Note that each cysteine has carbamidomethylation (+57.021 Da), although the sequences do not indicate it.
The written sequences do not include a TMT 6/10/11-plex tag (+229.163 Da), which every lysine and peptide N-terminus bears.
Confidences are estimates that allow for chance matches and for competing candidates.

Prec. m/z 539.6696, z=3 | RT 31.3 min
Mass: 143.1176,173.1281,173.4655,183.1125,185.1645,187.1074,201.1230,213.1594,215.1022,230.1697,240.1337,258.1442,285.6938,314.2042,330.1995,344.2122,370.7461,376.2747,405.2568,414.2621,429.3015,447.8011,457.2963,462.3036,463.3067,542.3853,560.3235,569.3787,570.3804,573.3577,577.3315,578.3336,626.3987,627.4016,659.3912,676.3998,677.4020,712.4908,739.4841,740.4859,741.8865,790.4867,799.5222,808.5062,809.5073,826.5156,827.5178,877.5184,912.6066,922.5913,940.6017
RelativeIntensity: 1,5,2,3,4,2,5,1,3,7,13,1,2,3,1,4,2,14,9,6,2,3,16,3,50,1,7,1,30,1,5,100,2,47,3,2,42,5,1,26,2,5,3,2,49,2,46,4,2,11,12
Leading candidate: NLLGLSLVDSK 0.99
Modified residues: only the fixed ones; Molecular formula: C67[13C]8H131N15[15N]2O21; Explained intensity: 92%; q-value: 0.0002; Protein match: Uncharacterized protein (CTHT_0069760, G0SHE7); Protein positions: 142-152; Organism: Chaetomium thermophilum; Measured neutral mass: 1615.987 Da; Order not shown by the fragments: none
Marked peaks: 173.1281 int. LS-CO; 183.1125 int. LS-H2O; 185.1645 int. LV-CO; 187.1074 int. VD-CO; 201.1230 int. LS; 213.1594 int. LV; 215.1022 int. VD; 230.1697 intact tag; 240.1337 int. GLS-H2O; 258.1442 int. GLS; 314.2042 int. LSL; 330.1995 y4-H2O²⁺; 344.2122 b1; 376.2747 y1; 429.3015 a2; 457.2963 b2; 463.3067 y2; 542.3853 a3; 560.3235 y3-H2O; 570.3804 b3; 578.3336 y3; 627.4016 b4; 659.3912 y4-H2O; 677.4020 y4; 712.4908 a5; 740.4859 b5; 790.4867 y5; 799.5222 a6; 809.5073 b6-H2O; 827.5178 b6; 877.5184 y6; 912.6066 a7; 922.5913 b7-H2O; 940.6017 b7

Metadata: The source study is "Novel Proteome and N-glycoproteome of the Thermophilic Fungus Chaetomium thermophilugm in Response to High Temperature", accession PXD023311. The sample was taken from Thermochaetoides thermophila. Sample details: strain: CGMCC 3.17990; material: mycelium; medium: CCM medium; time: 3 days growth; temperature: 30, 50 and 55 °C mixed in one TMT set; fraction: 3. Protease: trypsin. MS/MS on Q Exactive Plus, fragmentation by HCD.